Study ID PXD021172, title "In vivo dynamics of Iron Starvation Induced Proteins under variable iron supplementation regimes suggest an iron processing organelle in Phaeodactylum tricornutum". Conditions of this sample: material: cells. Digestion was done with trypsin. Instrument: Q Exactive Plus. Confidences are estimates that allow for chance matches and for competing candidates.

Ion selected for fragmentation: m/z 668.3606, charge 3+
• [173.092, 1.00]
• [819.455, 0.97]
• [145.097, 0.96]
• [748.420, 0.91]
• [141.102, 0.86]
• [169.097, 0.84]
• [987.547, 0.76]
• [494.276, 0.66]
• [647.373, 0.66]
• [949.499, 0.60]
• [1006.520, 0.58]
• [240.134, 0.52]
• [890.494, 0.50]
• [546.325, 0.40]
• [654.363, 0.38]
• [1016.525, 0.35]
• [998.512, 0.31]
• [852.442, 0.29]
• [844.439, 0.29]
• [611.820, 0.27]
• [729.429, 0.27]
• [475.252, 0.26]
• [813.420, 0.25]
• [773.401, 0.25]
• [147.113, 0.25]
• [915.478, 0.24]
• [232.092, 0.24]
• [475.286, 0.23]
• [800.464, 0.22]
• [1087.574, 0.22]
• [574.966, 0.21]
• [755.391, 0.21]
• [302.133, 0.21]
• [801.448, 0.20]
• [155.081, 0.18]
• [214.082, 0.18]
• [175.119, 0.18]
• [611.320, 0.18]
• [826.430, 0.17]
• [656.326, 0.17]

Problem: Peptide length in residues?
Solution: 20 residues.

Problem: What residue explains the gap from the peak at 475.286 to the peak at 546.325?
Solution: The match is alanine (A): gap 71.039, residue mass 71.037.

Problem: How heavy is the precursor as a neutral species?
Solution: 2002.060 Da, where the mass equals 3 times (m/z − 1.00728).

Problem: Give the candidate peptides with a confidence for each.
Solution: TAETEKIAATPAATTATQVK (99%)

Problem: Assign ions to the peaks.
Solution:
| m/z | ion |
|---|---|
| 141.10 | internal-PA-CO |
| 145.10 | a2 |
| 147.11 | y1 |
| 155.08 | b2-H2O |
| 169.10 | internal-PA |
| 173.09 | b2 |
| 240.13 | internal-PAA |
| 302.13 | b3 |
| 475.29 | y4 |
| 494.28 | y10 2+ |
| 546.33 | y5 |
| 647.37 | y6 |
| 748.42 | y7 |
| 755.39 | b7-H2O |
| 773.40 | b7 |
| 801.45 | y8-H2O |
| 819.46 | y8 |
| 826.43 | b8-H2O |
| 844.44 | b8 |
| 890.49 | y9 |
| 915.48 | b9 |
| 987.55 | y10 |
| 998.51 | b10-H2O |
| 1016.53 | b10 |

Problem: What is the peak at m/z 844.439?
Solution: The peak at m/z 844.439 is the ion b8, which here means the first 8 residues (TAETEKIA), charge 1+.

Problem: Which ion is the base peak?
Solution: Identity of m/z 173.092: b2 - the first 2 residues (TA), charge 1+.

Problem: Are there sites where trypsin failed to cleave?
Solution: Count: 1. Location: after K6.

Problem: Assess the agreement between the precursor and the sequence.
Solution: Calc. m/z 668.3600, error +0.9 ppm.